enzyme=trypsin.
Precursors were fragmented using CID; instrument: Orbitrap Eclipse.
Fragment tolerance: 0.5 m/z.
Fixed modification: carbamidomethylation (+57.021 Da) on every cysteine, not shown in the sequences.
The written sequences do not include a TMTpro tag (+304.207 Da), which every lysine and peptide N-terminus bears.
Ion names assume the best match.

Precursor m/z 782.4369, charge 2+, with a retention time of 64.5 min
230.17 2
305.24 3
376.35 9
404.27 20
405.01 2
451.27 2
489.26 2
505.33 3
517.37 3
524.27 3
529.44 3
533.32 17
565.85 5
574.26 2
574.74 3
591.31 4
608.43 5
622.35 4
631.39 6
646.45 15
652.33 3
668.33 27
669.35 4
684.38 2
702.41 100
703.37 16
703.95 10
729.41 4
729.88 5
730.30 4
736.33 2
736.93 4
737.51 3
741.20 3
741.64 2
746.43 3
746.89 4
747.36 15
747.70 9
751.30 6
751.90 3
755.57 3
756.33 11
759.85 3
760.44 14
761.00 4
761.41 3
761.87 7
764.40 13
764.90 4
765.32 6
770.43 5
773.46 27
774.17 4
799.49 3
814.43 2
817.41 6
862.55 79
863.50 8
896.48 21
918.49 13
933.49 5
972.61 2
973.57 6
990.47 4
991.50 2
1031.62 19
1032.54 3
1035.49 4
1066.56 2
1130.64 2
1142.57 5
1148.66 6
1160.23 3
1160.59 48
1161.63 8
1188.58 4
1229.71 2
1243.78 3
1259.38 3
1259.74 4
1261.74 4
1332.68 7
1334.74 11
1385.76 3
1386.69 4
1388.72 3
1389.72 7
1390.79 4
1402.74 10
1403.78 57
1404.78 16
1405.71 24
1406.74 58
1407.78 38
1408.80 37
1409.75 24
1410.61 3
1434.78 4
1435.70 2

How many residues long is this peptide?
Residue count: 13.

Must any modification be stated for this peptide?
Nope.

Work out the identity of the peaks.
a1 = 376.35; b1 = 404.27; a2 = 505.33; y5 = 517.37; b2 = 533.32; y6 = 574.26; y7 = 631.39; b3 = 646.45; y8-18 = 684.38; y8 = 702.41; y8 13C = 703.37; b4-18 = 729.41; b4 = 747.36; p-18(2+) = 773.46; y9-18 = 799.49; y9 = 817.41; b5 = 862.55; b5 13C = 863.50; y10 = 918.49; b6 = 933.49; b7-18 = 972.61; b7 = 990.47; b7 13C = 991.50; y11 = 1031.62; y11 13C = 1032.54; b9-18 = 1130.64; y12-18 = 1142.57; b9 = 1148.66; y12 = 1160.59; y12 13C = 1161.63; b10-18 = 1243.78; b10 = 1261.74; b11 = 1332.68; b12 = 1389.72; b12 13C = 1390.79

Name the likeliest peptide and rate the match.
VELTDAGGTLAGR (99%)

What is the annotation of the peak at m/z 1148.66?
The ion b9 gives the peak at m/z 1148.66; it corresponds to the first 9 residues (VELTDAGGT), charge 1+.

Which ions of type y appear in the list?
y5, y6, y7, y8, y9, y10, y11 and y12.